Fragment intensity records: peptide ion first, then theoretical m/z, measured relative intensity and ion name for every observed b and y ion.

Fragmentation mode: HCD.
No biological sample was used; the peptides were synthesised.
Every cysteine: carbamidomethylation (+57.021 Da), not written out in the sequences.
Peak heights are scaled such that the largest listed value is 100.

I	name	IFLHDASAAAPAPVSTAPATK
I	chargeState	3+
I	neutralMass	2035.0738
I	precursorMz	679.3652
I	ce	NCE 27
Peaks
1165.600   19 <b12>
1110.615   2 <y12>
1039.578   38 <y11>
997.510   79 <b10>
942.525   11 <y10>
926.473   43 <b9>
871.488   98 <y9>
855.436   14 <b8>
784.399   7 <b7>
774.436   10 <y8>
763.396   1 <y17^2>
697.367   6 <b6>
675.367   38 <y7>
631.830   3 <b13^2>
626.330   5 <b5>
588.335   8 <y6>
583.304   4 <b12^2>
555.811   7 <y12^2>
547.785   15 <b11^2>
520.293   35 <y11^2>
511.303   3 <b4>
499.259   11 <b10^2>
487.287   5 <y5>
471.766   3 <y10^2>
463.740   14 <b9^2>
436.248   100 <y9^2>
428.222   3 <b8^2>
416.250   16 <y4>
261.160   2 <b2>
248.160   1 <y2>
147.113   3 <y1>
$$$$

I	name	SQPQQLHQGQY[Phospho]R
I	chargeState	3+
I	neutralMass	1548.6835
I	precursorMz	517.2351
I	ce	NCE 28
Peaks
981.430   3 <y7>
868.346   7 <y6>
731.287   1 <y5>
667.804   100 <y10^2>
603.229   7 <y4>
555.248   3 <y8^2>
434.677   2 <y6^2>
216.098   17 <b2>
$$$$

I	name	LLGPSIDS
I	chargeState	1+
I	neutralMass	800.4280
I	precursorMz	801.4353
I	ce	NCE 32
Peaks
696.393   11 <b7>
688.351   15 <y7>
581.366   11 <b6>
575.267   100 <y6>
518.246   97 <y5>
468.282   30 <b5>
421.193   7 <y4>
381.250   3 <b4>
334.161   20 <y3>
284.197   18 <b3>
227.175   22 <b2>
221.077   14 <y2>
$$$$

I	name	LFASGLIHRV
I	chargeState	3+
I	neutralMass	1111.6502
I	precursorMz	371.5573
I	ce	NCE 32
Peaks
852.505   22 <y8>
781.468   79 <y7>
694.436   50 <y6>
637.414   16 <y5>
524.330   89 <y4>
426.756   3 <y8^2>
411.246   100 <y3>
391.238   21 <y7^2>
347.722   13 <y6^2>
319.211   6 <y5^2>
274.187   24 <y2>
262.669   13 <y4^2>
261.160   7 <b2>
206.127   6 <y3^2>
118.086   4 <y1>
$$$$

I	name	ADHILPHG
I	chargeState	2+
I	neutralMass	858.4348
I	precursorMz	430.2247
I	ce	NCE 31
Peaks
647.351   15 <b6>
550.298   38 <b5>
536.319   14 <y5>
437.214   20 <b4>
423.235   28 <y4>
337.193   55 <y6^2>
324.130   98 <b3>
310.151   100 <y3>
213.098   90 <y2>
$$$$

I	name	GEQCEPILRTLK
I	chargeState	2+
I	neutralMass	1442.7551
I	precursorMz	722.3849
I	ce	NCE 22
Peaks
1297.657   25 <b11>
1257.698   4 <y10>
1129.640   21 <y9>
1083.525   4 <b9>
969.609   20 <y8>
927.424   11 <b8>
840.567   100 <y7>
814.340   4 <b7>
693.874   11 <y11^2>
649.332   25 <b11^2>
630.430   10 <y5>
629.353   97 <y10^2>
604.203   33 <b5>
592.790   16 <b10^2>
565.324   16 <y9^2>
517.346   20 <y4>
475.161   12 <b4>
361.245   13 <y3>
315.130   17 <b3>
260.197   3 <y2>
187.071   5 <b2>
147.113   28 <y1>
$$$$

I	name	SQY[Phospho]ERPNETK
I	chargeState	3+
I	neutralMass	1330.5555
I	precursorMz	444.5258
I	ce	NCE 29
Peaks
841.324   4 <b6>
622.769   10 <y9^2>
588.299   10 <y5>
558.740   100 <y8^2>
459.128   2 <b3>
437.225   15 <y7^2>
421.166   8 <b6^2>
377.203   1 <y3>
372.704   5 <y6^2>
248.160   33 <y2>
216.098   23 <b2>
147.113   19 <y1>
$$$$

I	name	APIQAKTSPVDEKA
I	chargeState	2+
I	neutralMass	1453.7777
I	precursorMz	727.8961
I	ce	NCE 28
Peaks
1286.695   22 <y12>
1237.642   54 <b12>
1173.611   29 <y11>
1108.600   49 <b11>
1045.552   40 <y10>
993.573   21 <b10>
974.515   34 <y9>
846.420   22 <y8>
797.452   13 <b8>
745.373   16 <y7>
692.378   66 <y13^2>
683.372   100 <b13^2>
658.341   25 <y6>
643.851   24 <y12^2>
619.325   23 <b12^2>
609.372   23 <b6>
587.309   25 <y11^2>
561.288   13 <y5>
554.803   11 <b11^2>
481.277   32 <b5>
462.219   20 <y4>
410.240   38 <b4>
347.193   61 <y3>
282.181   16 <b3>
218.150   46 <y2>
169.097   39 <b2>
$$$$

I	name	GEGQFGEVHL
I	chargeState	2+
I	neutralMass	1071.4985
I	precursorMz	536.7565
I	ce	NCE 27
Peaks
886.442   52 <y8>
829.420   4 <y7>
701.362   100 <y6>
554.293   77 <y5>
497.272   8 <y4>
443.725   3 <y8^2>
415.214   2 <y7^2>
372.151   10 <b4>
368.229   17 <y3>
351.184   2 <y6^2>
269.161   34 <y2>
244.093   9 <b3>
187.071   50 <b2>
132.102   2 <y1>
$$$$

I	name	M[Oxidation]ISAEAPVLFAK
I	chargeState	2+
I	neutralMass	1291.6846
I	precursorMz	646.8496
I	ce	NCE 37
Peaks
1145.656   5 <y11>
1032.572   65 <y10>
945.540   22 <y9>
874.503   20 <y8>
745.461   43 <y7>
674.424   100 <y6>
619.276   6 <b6>
577.371   5 <y5>
548.238   3 <b5>
478.302   63 <y4>
419.196   4 <b4>
365.218   71 <y3>
348.159   36 <b3>
337.715   4 <y6^2>
261.127   82 <b2>
218.150   44 <y2>
147.113   29 <y1>
$$$$